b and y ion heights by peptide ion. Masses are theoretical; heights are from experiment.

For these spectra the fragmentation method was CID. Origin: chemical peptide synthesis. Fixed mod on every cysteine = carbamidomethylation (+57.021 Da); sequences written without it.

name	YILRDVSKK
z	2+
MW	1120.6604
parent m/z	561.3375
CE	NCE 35
Ion m/z	Rel. Int.	Ion
275.208	40	y_2
277.155	60	b_2
362.240	50	y_3
423.264	50	y_7++
461.308	400	y_4
479.806	50	y_8++
488.285	80	b_8++
546.340	50	b_4
576.335	30	y_5
661.367	619	b_5
732.436	60	y_6
760.435	200	b_6
845.520	110	y_7
847.467	320	b_7
958.604	30	y_8
975.562	999	b_8
END

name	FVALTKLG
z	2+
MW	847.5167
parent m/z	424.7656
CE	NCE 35
Ion m/z	Rel. Int.	Ion
189.123	30	y_2
247.144	450	b_2
317.218	20	y_3
318.181	110	b_3
387.250	70	b_7++
418.266	100	y_4
431.265	20	b_4
531.350	110	y_5
532.313	40	b_5
602.387	999	y_6
660.408	60	b_6
773.492	20	b_7
END

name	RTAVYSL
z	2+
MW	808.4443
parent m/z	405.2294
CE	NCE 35
Ion m/z	Rel. Int.	Ion
132.102	190	y_1
214.634	30	b_4++
219.134	549	y_2
258.156	120	b_2
296.166	40	b_5++
329.193	30	b_3
339.682	210	b_6++
382.197	460	y_3
428.262	500	b_4
481.266	50	y_4
552.303	20	y_5
591.325	929	b_5
653.350	20	y_6
678.357	999	b_6
END

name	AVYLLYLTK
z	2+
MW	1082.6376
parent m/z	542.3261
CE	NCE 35
Ion m/z	Rel. Int.	Ion
171.113	100	b_2
248.160	70	y_2
334.176	160	b_3
361.245	90	y_3
447.260	230	b_4
457.273	609	y_7++
506.808	60	y_8++
524.308	799	y_4
560.344	320	b_5
637.392	390	y_5
723.408	100	b_6
750.476	270	y_6
836.492	140	b_7
913.539	999	y_7
937.539	170	b_8
END

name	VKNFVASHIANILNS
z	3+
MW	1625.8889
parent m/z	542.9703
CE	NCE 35
Ion m/z	Rel. Int.	Ion
220.093	99	y_2
228.171	37	b_2
333.177	25	y_3
442.243	37	b_8++
484.762	25	y_9++
489.282	12	b_4
498.785	49	b_9++
534.303	49	b_10++
591.325	62	b_11++
647.867	469	b_12++
704.409	999	b_13++
761.430	925	b_14++
1067.600	12	b_10
END

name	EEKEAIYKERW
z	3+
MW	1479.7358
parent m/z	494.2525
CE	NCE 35
Ion m/z	Rel. Int.	Ion
391.203	999	y_5++
483.264	999	y_7++
END

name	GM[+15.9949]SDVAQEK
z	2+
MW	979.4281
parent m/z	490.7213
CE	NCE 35
Ion m/z	Rel. Int.	Ion
147.113	46	y_1
205.064	215	b_2
276.155	169	y_2
292.096	108	b_3
345.177	31	y_6++
388.693	46	y_7++
404.214	200	y_3
407.123	169	b_4
462.211	169	y_8++
475.251	553	y_4
506.192	138	b_5
574.320	154	y_5
577.229	108	b_6
689.346	369	y_6
705.287	154	b_7
776.378	999	y_7
834.330	123	b_8
END

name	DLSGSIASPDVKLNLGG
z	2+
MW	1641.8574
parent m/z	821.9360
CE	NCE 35
Ion m/z	Rel. Int.	Ion
246.145	20	y_3
360.188	20	y_4
373.172	10	b_4
460.204	40	b_5
473.272	40	y_5
535.796	20	y_11++
573.288	110	b_6
601.367	200	y_6
642.346	30	b_13++
644.325	320	b_7
664.364	30	y_14++
699.367	250	b_14++
700.435	70	y_7
707.880	110	y_15++
731.357	350	b_8
755.909	999	b_15++
764.422	10	y_16++
784.420	280	b_16++
912.515	939	y_9
943.437	30	b_10
999.547	739	y_10
1042.505	160	b_11
1070.584	569	y_11
1170.600	50	b_12
1183.668	110	y_12
1270.700	20	y_13
1283.684	120	b_13
1327.722	20	y_14
1397.727	150	b_14
END

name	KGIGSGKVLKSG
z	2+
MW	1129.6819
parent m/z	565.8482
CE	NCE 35
Ion m/z	Rel. Int.	Ion
291.166	80	y_3
344.721	10	y_7++
356.229	20	b_4
404.250	60	y_4
420.769	30	b_9++
443.261	30	b_5
473.290	40	y_10++
484.816	999	b_10++
500.283	60	b_6
501.801	240	y_11++
503.319	50	y_5
528.332	240	b_11++
628.378	40	b_7
688.435	40	y_7
727.446	80	b_8
775.467	30	y_8
832.489	130	y_9
840.530	300	b_9
945.573	40	y_10
968.625	10	b_10
1002.594	110	y_11
END

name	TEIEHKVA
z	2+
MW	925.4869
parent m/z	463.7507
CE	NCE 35
Ion m/z	Rel. Int.	Ion
189.123	46	y_2
231.098	395	b_2
317.218	58	y_3
344.182	93	b_3
348.706	93	y_6++
369.693	70	b_6++
413.227	23	y_7++
419.227	709	b_7++
454.277	999	y_4
583.320	128	y_5
610.283	58	b_5
696.404	383	y_6
738.378	116	b_6
END

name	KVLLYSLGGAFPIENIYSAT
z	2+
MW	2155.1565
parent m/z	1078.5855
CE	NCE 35
Ion m/z	Rel. Int.	Ion
441.198	40	y_4
454.339	70	b_4
554.282	30	y_5
575.337	10	b_11++
617.402	140	b_5
623.863	10	b_12++
668.325	50	y_6
680.405	20	b_13++
704.434	100	b_6
744.927	40	b_14++
797.368	30	y_7
801.948	70	b_15++
817.518	450	b_7
858.490	170	b_16++
874.540	210	b_8
910.452	30	y_8
931.561	240	b_9
940.022	280	b_17++
983.538	210	b_18++
1002.598	500	b_10
1007.504	749	y_9
1019.056	719	b_19++
1149.667	999	b_11
1154.573	360	y_10
1225.610	70	y_11
1246.719	40	b_12
1282.631	80	y_12
1339.653	210	y_13
1359.803	170	b_13
1452.737	90	y_14
1488.846	140	b_14
1539.769	150	y_15
1602.889	30	b_15
1702.832	40	y_16
1715.973	250	b_16
1815.916	30	y_17
1879.036	40	b_17
END